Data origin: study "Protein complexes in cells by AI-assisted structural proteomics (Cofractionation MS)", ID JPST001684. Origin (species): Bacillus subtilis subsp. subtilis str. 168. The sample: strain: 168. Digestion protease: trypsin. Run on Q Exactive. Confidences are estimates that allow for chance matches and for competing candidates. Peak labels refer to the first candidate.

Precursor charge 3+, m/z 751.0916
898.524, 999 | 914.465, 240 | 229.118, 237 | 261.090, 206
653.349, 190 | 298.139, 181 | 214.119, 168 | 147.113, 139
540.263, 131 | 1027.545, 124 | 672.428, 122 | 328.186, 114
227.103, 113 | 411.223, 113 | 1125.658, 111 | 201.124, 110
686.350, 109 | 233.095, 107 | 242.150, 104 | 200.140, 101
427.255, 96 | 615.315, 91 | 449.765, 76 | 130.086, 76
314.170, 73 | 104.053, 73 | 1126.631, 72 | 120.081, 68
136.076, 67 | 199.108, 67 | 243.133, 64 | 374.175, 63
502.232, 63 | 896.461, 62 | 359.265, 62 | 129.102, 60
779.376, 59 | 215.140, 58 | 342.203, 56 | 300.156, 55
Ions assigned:
mz,ion
147.113,y1
359.265,y3
672.428,y6
898.524,y8
449.765,y8++
1125.658,y10
261.090,b2
374.175,b3
502.232,b4
615.315,b5
686.350,b6
914.465,b8
1027.545,b9
129.102,y1-H2O
130.086,y1-NH3
896.461,b8-H2O
233.095,a2
199.108,internal PE-CO
201.124,internal LD-CO
214.119,internal VN
215.140,internal EL-CO
227.103,internal PE
229.118,internal LD
242.150,internal LQ
243.133,internal EL
298.139,internal PEA
300.156,internal ALD
314.170,internal EAI
328.186,internal DLV
342.203,internal LDL
411.223,internal IPEA
427.255,internal AIEL
540.263,internal PEAIE
653.349,internal PEAIEL
104.053,imm. M
Peptide: MELQLALDLVNIPEAIELVK
Assignment confidence: confident
Chemical formula: C102H175N23O31S; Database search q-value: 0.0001; Taxon: Bacillus subtilis; Neutral mass: 2250.253 Da; Stretches of unproven order: M1-E2, L7-D8, N11-I12, P13-E14, A15-E17, L18-V19